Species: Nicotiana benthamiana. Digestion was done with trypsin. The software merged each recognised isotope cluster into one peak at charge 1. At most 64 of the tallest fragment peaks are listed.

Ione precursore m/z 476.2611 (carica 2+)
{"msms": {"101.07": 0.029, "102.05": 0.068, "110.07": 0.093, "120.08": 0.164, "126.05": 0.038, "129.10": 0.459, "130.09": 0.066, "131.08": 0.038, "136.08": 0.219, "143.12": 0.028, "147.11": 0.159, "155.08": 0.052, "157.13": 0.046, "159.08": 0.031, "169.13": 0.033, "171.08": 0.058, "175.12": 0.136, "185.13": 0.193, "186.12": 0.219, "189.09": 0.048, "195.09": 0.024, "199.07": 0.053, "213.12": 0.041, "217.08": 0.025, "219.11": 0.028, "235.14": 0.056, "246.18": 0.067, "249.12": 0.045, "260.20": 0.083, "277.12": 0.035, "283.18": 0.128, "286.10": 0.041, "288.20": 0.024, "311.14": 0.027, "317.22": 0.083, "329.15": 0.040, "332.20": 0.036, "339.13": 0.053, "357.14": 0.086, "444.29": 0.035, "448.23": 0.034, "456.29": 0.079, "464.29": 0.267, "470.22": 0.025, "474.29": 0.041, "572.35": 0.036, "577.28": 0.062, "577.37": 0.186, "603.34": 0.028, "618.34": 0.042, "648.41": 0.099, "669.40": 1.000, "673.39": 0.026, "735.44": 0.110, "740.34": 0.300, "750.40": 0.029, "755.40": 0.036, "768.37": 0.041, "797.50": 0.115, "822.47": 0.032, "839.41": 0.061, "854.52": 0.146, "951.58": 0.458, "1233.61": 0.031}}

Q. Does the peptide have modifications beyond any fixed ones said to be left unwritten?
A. Negative.

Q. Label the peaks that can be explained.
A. y1 147.11, y2 246.18, y3 317.22, y4 464.29, y5 577.37, y6 648.41, y7 735.44, y8 822.47, b2 217.08, y1-H2O 129.10, y1-NH3 130.09, b2-H2O 199.07, b3-H2O 286.10, b4-H2O 357.14, b5-H2O 470.22, a1 102.05, a2 189.09, AIF internal 332.20, immonium F 120.08

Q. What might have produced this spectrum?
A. ESSAIFAVK (prob. 99%)